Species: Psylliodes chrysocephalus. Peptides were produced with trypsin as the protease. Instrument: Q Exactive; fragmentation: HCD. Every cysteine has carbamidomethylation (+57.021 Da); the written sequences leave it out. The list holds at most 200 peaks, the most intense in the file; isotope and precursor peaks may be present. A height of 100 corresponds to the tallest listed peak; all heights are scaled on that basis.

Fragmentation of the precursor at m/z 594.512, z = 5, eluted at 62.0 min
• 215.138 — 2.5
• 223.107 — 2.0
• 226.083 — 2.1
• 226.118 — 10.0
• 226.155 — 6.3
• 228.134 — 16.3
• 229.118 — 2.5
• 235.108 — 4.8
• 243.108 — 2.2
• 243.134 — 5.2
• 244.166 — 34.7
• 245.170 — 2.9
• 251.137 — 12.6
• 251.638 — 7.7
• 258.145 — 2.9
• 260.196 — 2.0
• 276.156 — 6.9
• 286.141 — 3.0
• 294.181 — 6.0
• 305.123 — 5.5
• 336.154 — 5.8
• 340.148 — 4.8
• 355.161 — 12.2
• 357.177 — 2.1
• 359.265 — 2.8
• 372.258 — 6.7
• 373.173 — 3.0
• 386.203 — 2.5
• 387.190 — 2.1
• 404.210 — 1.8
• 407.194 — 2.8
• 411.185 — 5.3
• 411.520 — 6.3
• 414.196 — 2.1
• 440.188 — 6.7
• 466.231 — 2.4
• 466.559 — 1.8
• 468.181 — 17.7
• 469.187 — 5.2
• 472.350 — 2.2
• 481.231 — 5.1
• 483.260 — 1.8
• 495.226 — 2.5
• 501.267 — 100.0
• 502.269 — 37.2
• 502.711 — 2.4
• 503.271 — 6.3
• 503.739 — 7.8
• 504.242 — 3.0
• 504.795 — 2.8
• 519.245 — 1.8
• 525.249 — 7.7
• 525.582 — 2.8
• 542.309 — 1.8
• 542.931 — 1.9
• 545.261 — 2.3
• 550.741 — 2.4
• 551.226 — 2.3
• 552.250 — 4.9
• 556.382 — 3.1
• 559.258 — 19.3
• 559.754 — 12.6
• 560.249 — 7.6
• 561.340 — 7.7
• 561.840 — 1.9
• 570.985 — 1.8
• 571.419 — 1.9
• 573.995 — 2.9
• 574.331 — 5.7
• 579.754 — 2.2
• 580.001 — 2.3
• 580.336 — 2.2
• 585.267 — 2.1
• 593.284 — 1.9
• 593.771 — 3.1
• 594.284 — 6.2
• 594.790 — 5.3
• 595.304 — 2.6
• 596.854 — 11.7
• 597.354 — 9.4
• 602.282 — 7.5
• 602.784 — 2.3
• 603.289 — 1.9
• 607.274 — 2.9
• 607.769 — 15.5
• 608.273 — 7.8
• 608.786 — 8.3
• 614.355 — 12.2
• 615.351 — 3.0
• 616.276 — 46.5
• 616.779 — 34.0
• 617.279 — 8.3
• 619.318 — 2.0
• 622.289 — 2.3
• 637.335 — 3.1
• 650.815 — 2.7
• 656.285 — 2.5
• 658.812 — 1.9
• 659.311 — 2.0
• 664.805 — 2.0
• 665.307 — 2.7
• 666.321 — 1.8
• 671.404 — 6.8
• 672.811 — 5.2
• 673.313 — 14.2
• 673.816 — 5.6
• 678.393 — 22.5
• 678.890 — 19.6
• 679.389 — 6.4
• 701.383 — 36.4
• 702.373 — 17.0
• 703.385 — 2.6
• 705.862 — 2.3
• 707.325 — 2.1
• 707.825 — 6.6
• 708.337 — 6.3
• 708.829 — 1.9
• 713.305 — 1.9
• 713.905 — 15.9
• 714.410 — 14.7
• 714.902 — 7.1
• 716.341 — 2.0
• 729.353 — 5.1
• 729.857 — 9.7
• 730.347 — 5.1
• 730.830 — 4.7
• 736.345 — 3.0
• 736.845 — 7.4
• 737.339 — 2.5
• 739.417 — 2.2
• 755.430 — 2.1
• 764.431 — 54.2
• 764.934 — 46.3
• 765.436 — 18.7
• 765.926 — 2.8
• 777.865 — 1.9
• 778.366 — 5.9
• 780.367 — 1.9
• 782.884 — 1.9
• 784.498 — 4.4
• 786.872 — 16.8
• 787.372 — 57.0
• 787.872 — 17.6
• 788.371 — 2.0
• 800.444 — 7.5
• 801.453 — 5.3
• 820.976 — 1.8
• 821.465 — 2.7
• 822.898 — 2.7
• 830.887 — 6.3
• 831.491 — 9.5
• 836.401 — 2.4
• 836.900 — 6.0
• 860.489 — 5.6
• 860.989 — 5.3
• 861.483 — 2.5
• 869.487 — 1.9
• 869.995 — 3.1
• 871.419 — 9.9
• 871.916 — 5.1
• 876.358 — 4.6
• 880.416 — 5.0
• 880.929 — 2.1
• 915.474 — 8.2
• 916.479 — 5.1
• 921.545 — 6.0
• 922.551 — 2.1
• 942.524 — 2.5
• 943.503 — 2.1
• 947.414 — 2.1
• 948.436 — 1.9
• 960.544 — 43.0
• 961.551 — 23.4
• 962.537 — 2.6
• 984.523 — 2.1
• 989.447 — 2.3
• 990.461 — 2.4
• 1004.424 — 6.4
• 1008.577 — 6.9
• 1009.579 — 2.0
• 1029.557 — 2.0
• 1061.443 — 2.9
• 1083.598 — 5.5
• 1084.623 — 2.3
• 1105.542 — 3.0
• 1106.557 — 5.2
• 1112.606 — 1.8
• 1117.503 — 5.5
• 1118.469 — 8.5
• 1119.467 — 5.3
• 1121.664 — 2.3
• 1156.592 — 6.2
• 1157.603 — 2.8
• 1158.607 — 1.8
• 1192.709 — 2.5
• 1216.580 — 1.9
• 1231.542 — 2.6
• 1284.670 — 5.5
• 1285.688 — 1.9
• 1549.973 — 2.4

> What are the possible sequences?
IGDGAAHFGYQNPLTAYALSHIDALKPK - 0.99

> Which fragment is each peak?
y14++ (764.43); b12++ (616.28); y14++ M+1 (764.93); y2 (244.17); b12++ M+1 (616.78); y12++ (678.39); y12++ M+1 (678.89); b11++ (559.26); y14++ M+2 (765.44); y13++ (713.91); b12-NH3++ (607.77); y13++ M+1 (714.41); y11++ (596.85); y11++ M+1 (597.35); b12++ M+2 (617.28); b12-NH3++ M+1 (608.27); y10++ (561.34); y9 (1008.58); y6 (671.40); y3 (372.26); y12++ M+2 (679.39); y2-H2O (226.16); y8 (921.55); int TAY (336.15); y16-H2O++ (860.49); b11 (1117.50); y16-H2O++ M+1 (860.99); b17-NH3++ (880.42); y7 (784.50); y5 (556.38); y16++ M+1 (870.00); b3 (286.14); b12-H2O++ (607.27); y2 M+1 (245.17); a3 (258.15); y9++ (504.80); int TAYA (407.19); b13++ M+1 (665.31); b12 (1231.54); a5 (386.20); y16-H2O++ M+2 (861.48); b13-NH3++ (656.29); y11 (1192.71); b10++ (495.23); b11-NH3++ (550.74); b7 (622.29); b10 (989.45); y16+++ (580.00); y10 (1121.66); y16+++ M+1 (580.34); y14-H2O++ (755.43); b5 (414.20); y8 M+1 (922.55); y9 M+1 (1009.58); b13++ (664.81); y10++ M+1 (561.84); y16++ (869.49); y15++ (820.98)

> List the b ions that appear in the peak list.
b3, b5, b7, b10, b11, b12 and b13.

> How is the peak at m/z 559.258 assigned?
At m/z 559.258 the ion is b11++, which denotes the first 11 residues (IGDGAAHFGYQ), charge 2+.

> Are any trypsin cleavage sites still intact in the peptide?
None were missed.